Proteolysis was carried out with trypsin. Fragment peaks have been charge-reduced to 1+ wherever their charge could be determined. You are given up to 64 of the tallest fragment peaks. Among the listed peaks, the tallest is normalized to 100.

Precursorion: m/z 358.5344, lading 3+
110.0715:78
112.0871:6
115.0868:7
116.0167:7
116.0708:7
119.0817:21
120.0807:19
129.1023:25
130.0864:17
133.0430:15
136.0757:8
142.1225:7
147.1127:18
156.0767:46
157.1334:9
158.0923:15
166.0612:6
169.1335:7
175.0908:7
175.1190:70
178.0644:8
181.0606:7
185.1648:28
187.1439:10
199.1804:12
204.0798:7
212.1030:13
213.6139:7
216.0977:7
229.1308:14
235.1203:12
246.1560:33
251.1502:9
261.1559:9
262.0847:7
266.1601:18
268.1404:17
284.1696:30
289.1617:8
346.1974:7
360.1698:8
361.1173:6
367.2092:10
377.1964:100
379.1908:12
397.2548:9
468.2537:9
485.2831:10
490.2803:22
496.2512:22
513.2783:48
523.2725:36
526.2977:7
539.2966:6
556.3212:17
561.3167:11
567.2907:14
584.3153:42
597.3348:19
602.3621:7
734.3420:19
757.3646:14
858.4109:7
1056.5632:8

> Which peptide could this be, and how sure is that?
QRVEAIMAR
How sure: firm

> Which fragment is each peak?
112.0871 [imm(R-NH3)], 158.0923 [y1-NH3], 175.1190 [y1], 229.1308 [y2-NH3], 246.1560 [y2], 268.1404 [b2-NH3], 360.1698 [y3-NH3], 367.2092 [b3-NH3], 377.1964 [y3], 485.2831 [a4], 490.2803 [y4], 496.2512 [b4-NH3], 513.2783 [b4], 556.3212 [a5], 561.3167 [y5], 567.2907 [b5-NH3], 584.3153 [b5]

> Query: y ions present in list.
y1, y2, y3, y4 and y5.

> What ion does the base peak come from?
The peak at m/z 377.1964 belongs to y3, i.e. the last 3 residues (MAR), charge 1+.

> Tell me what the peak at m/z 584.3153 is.
Ion: b5. m/z: 584.3153. Corresponds to the first 5 residues (QRVEA), charge 1+.